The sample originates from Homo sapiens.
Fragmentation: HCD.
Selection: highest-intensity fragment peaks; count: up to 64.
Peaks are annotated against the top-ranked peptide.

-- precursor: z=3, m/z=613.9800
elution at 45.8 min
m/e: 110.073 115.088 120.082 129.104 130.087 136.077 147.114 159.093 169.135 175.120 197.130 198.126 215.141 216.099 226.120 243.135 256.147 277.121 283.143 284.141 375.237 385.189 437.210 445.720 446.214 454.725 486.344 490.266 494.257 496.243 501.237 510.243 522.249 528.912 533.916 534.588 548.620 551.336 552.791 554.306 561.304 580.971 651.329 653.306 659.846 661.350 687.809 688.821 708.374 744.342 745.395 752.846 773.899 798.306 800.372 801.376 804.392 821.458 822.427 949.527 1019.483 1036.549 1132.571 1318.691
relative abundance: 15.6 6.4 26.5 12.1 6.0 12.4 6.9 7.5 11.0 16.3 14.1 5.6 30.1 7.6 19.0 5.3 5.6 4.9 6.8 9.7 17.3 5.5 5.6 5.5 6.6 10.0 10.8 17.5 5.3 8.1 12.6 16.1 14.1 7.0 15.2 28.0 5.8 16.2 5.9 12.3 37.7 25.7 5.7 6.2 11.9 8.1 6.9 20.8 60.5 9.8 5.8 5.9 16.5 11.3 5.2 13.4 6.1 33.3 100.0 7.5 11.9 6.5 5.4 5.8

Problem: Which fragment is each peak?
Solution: y(1) (175.120); y(3) (375.237); y(4) (490.266); y(5) (561.304); y(6) (708.374); y(7) (821.458); y(8) (949.527); y(9) (1036.549); y(12) (1318.691); y(12)(2+) (659.846); b(2) (284.141); b(3) (385.189); b(4) (522.249); b(7) (804.392); b(8)(2+) (446.214); b(9) (1019.483); b(9)(2+) (510.243); b(10) (1132.571); y(12)-NH3(2+) (651.329); b(8)-H2O(2+) (437.210); b(9)-H2O(2+) (501.237); a(2) (256.147); a(4) (494.257); internal QS (216.099); internal PGQ (283.143); immonium H (110.073); immonium F (120.082); immonium W (159.093)

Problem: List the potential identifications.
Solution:
1. PWTHPGQSQLFADLSR | 99%

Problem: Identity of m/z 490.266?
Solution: For m/z 490.266, the assignment is y(4): the last 4 residues (DLSR), charge 1+.

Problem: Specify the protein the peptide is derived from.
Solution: Amine oxidase [copper-containing] 3 (AOC3, Q16853), residues 50 to 65.

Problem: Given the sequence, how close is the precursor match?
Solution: With a calculated m/z of 613.9761, the error comes to +6.4 ppm.